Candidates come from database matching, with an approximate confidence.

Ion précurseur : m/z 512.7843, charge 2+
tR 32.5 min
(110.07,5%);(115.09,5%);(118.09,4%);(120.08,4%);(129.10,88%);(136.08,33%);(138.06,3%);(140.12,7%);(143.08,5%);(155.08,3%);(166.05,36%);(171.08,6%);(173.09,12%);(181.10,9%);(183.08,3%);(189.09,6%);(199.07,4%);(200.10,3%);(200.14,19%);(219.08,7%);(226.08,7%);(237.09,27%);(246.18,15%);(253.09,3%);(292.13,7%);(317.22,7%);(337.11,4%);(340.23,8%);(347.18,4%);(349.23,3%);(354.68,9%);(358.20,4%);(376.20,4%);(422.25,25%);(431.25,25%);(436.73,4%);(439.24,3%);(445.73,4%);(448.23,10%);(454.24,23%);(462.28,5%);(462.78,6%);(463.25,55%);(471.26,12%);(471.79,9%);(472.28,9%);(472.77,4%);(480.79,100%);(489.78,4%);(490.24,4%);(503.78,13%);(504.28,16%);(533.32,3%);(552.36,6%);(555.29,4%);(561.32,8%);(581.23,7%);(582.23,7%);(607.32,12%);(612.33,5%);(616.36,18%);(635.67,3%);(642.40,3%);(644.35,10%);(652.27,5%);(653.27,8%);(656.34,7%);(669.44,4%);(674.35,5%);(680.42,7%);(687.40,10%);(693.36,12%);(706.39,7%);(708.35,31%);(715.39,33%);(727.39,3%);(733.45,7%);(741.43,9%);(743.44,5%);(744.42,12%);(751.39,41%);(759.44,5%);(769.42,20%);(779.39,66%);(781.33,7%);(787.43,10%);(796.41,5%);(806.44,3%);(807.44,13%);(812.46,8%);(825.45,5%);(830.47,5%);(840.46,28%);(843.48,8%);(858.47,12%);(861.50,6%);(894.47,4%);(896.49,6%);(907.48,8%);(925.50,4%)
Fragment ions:
- 118.09: y1+ +V
- 246.18: y2+ +K
- 317.22: y3+ +A
- 861.50: y7+
- 431.25: y7++
- 292.13: b2+ +YQ
- 448.23: b3+ +R
- 561.32: b4+ +L
- 708.35: b5+ +M[Oxidation]
- 354.68: b5++
- 779.39: b6+ +A
- 907.48: b7+ +K
- 454.24: b7++
- 669.44: y6-CH4SO+
- 644.35: b5-CH4SO+
- 715.39: b6-CH4SO+
- 843.48: b7-CH4SO+
- 445.73: b7-NH3++
- 533.32: a4+
- 751.39: a6+
- 480.79: p-CH4SO++
- 503.78: p-H2O++
- 504.28: p-NH3++
- 136.08: imm. Y
Candidate: YQRLM[Oxidation]AKV (99%)
Mods: oxidation on M5
Monoisotopic mass: 1023.5535 Da
Share of listed intensity explained: 40%
Bonds covered: 7 of 7
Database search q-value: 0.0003
Protein match: Golgin subfamily A member 3 (GOLGA3, Q08378)
Protein positions: 512-519
Species: Homo sapiens
Precursor neutral mass: 1023.554 Da
Residues the ladder does not order: none

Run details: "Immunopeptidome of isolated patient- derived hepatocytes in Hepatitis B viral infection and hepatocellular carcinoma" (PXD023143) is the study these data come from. This one is from Homo sapiens. HLA-I immunoprecipitation from isolated hepatocytes; peptides eluted with 0.15% TFA, 10 kDa filtered, C18/HLB desalted; nanoLC (50 cm C18, 2 h gradient) on Orbitrap Fusion Lumos, positive mode, DDA with HCD fragmentation. Recorded for this sample: extract: HLA-I bound peptides (immunoprecipitation). Data were acquired on peptides that had not been treated with a protease. Fragmentation was carried out by HCD, with Orbitrap Fusion Lumos as the instrument.